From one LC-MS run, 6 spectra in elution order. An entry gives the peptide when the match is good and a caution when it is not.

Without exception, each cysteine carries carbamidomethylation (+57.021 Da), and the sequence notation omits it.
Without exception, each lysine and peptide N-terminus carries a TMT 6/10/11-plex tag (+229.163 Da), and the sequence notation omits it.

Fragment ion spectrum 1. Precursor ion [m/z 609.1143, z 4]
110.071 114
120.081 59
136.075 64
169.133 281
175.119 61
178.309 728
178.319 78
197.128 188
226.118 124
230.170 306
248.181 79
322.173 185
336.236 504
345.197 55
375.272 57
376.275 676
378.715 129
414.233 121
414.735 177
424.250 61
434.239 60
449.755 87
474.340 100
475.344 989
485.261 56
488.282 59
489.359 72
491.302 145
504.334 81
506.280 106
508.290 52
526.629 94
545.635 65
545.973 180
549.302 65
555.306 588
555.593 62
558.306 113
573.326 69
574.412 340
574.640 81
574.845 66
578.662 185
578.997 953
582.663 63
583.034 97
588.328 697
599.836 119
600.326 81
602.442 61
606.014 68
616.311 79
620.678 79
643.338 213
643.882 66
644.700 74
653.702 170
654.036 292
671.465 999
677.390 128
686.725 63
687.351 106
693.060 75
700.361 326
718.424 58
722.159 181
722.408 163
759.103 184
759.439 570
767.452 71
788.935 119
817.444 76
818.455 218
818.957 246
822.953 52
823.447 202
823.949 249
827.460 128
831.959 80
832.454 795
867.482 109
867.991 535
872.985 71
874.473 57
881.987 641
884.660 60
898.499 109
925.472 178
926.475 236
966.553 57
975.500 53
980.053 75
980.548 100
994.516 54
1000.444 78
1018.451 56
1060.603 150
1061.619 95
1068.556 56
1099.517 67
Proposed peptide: no confident match

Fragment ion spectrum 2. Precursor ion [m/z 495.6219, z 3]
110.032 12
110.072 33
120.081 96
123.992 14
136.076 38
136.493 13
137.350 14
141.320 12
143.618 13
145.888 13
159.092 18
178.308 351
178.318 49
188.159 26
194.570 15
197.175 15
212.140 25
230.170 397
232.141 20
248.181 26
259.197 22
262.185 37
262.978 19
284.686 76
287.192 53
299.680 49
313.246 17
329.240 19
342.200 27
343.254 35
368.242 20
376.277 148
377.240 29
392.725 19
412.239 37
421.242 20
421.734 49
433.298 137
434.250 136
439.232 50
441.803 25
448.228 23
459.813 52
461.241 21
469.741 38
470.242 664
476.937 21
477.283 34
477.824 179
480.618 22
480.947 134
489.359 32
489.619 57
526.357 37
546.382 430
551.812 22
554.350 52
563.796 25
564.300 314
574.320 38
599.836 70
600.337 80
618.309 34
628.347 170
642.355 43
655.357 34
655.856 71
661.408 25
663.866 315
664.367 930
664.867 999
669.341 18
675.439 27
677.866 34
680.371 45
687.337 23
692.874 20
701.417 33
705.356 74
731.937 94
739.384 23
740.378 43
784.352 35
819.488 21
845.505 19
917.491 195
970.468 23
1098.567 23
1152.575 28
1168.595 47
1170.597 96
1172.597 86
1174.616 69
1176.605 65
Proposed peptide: GPGLFTDIGK plus a sodium ion in place of a proton (+21.982 Da), site not determined (weak, 40%)
Fragment assignments:
120.081	imm(F)
230.170	tag ion
259.197	a1
287.192	b1
342.200	y4 2+
376.277	y1
392.725	y5 2+
433.298	y2
489.619	prec-H2O 3+
526.357	a4
546.382	y3
554.350	b4
599.836	y9 2+
600.337	y9 2+ iso1
701.417	b5

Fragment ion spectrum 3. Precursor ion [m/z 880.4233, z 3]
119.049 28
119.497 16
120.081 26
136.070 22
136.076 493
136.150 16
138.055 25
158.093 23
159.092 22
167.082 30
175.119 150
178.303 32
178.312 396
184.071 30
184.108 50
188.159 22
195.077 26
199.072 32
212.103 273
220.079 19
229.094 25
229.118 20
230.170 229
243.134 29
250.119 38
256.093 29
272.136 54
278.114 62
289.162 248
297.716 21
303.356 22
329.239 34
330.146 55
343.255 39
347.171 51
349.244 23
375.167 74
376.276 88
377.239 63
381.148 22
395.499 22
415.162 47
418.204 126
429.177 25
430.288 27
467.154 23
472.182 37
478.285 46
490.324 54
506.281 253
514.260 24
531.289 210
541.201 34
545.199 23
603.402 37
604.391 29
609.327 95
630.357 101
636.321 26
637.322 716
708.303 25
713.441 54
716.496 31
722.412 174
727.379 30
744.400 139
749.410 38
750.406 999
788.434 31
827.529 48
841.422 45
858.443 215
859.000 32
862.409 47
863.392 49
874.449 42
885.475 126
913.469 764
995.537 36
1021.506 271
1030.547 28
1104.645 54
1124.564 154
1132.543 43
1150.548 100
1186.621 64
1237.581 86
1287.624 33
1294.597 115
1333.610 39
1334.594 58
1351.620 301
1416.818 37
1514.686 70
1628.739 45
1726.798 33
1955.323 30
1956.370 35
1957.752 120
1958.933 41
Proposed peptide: FEMIYPNYGGSEYNNVLENR isolated at M+1 (very strong, 99%)
Fragment assignments:
120.081	imm(F)
136.076	imm(Y)
158.093	y1-NH3
175.119	y1
184.108	int(PN-CO)
212.103	int(PN)
229.094	int(NN)
230.170	tag ion
243.134	int(LE)
250.119	int(NY-CO)
272.136	y2-NH3
278.114	int(NY)
289.162	y2
349.244	a1
375.167	int(YPN)
377.239	b1
418.204	y3
478.285	a2
506.281	b2
514.260	y4-NH3
531.289	y4
609.327	a3
630.357	y5
637.322	b3
722.412	a4
727.379	y6-NH3
744.400	y6
750.406	b4
841.422	y7-NH3
858.443	y7
863.392	y15 2+
885.475	a5
913.469	b5
1021.506	y8
1124.564	b7
1132.543	y9-H2O
1150.548	y9
1237.581	y10
1287.624	b8
1294.597	y11
1333.610	y12-H2O
1334.594	y12-NH3
1351.620	y12
1514.686	y13
1628.739	y14

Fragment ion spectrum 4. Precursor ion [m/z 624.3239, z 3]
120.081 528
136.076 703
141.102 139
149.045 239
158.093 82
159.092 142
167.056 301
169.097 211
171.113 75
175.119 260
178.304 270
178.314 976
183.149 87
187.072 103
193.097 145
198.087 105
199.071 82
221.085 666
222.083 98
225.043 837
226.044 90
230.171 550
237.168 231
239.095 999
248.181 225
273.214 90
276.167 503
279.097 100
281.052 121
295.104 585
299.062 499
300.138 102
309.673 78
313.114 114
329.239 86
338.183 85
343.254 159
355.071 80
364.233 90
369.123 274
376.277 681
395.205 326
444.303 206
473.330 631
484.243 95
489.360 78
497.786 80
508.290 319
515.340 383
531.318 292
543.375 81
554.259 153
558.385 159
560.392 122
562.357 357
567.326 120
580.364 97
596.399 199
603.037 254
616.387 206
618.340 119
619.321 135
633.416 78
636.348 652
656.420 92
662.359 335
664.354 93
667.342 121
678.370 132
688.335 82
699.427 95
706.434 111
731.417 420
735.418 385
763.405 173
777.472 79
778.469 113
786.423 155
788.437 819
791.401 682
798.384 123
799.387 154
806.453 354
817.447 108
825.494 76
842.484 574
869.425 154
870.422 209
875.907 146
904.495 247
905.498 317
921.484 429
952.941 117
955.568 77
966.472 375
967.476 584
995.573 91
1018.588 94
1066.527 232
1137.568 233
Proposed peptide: VMAMEIPAMLYDTR isolated at M+1 (very strong, 99%)
Fragment assignments:
136.076	imm(Y)
158.093	y1-NH3
175.119	y1
230.171	tag ion
276.167	y2
329.239	b1
531.318	b3
554.259	y4
662.359	b4
667.342	y5
763.405	a5
791.401	b5
798.384	y6
799.387	y6 iso1
869.425	y7
870.422	y7 iso1
966.472	y8
967.476	y8 iso1

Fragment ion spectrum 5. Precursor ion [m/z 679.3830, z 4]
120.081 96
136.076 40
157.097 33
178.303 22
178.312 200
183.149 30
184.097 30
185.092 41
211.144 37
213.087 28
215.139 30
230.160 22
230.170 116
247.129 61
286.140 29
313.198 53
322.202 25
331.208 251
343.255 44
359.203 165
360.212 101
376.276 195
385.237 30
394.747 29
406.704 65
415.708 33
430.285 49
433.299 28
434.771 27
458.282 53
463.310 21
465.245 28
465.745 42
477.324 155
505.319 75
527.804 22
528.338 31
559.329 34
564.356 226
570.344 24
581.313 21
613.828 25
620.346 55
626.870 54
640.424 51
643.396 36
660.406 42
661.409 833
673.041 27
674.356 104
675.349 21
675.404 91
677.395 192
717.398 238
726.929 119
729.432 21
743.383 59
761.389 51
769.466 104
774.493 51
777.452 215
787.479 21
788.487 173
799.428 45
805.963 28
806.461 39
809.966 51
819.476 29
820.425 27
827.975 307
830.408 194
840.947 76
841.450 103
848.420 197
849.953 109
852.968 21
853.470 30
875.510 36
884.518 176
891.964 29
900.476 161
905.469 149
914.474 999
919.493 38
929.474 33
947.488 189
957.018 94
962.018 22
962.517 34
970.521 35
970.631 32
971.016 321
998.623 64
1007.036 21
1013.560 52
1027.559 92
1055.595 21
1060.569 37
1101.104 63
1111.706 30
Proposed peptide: IDTDSSVLTTVTLTEILPSTK, carrying a sodium ion in place of a proton (+21.982 Da) at an undetermined site (strong, 90%)
Fragment assignments:
157.097	int(PS-CO)
183.149	int(LP-CO)
185.092	int(PS)
211.144	int(LP)
215.139	int(LT)
230.160	y2-H2O 2+
230.170	tag ion
286.140	int(PST)
322.202	y4-H2O 2+
331.208	y4 2+
343.255	b1
376.276	y1
430.285	a2
458.282	b2
477.324	y2
559.329	b3
564.356	y3
626.870	y9 2+
643.396	y4-H2O
661.409	y4
674.356	b4
677.395	y10 2+
726.929	y11 2+
743.383	b5-H2O
761.389	b5
774.493	y5
777.452	y12 2+
820.425	a6
827.975	y13 2+
830.408	b6-H2O
848.420	b6
875.510	y14-H2O 2+
884.518	y14 2+
919.493	a7
929.474	b7-H2O
947.488	b7
1060.569	b8

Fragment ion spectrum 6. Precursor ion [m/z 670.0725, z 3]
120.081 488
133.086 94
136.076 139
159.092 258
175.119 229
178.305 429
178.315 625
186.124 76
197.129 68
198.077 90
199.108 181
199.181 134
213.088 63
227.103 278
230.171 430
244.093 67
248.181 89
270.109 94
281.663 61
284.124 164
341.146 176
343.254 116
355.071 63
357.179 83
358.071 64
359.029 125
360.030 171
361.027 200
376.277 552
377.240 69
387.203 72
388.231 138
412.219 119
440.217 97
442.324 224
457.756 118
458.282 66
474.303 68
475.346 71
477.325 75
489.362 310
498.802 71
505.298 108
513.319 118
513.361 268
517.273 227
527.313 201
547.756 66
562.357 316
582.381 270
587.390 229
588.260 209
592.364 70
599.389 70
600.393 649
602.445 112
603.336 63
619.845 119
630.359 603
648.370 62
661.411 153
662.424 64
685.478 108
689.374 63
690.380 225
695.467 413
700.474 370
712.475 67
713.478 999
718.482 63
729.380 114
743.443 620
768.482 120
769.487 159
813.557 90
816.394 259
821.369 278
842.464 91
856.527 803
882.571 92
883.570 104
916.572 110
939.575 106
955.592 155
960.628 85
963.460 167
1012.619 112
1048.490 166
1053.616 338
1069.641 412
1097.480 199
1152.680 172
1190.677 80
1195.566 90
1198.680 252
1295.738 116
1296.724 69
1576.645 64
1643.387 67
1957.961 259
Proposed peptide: LVASLPEGGVLLLENVR (very strong, 99%)
Fragment assignments:
175.119	y1
230.171	tag ion
244.093	int(EGG)
284.124	int(PEG)
341.146	int(PEGG)
343.254	b1
357.179	int(LEN)
388.231	y3
440.217	int(PEGGV)
442.324	b2
513.361	b3
517.273	y4
582.381	b4-H2O
600.393	b4
630.359	y5
648.370	y12 2+
685.478	a5
695.467	b5-H2O
713.478	b5
743.443	y6
856.527	y7
939.575	b7
955.592	y8
1012.619	y9
1053.616	b9
1069.641	y10
1152.680	b10
1198.680	y11
1295.738	y12

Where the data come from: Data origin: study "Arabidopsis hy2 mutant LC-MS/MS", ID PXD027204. The origin of the sample is Arabidopsis thaliana. Recorded for this sample: strain: Col-4; material: seedlings; genotype: wild type; medium: half-strength Murashige and Skoog, 1% sucrose, agar; fraction: 5. The protein sample was treated with trypsin for digestion. Recorded with HCD fragmentation (instrument: Orbitrap Fusion Lumos).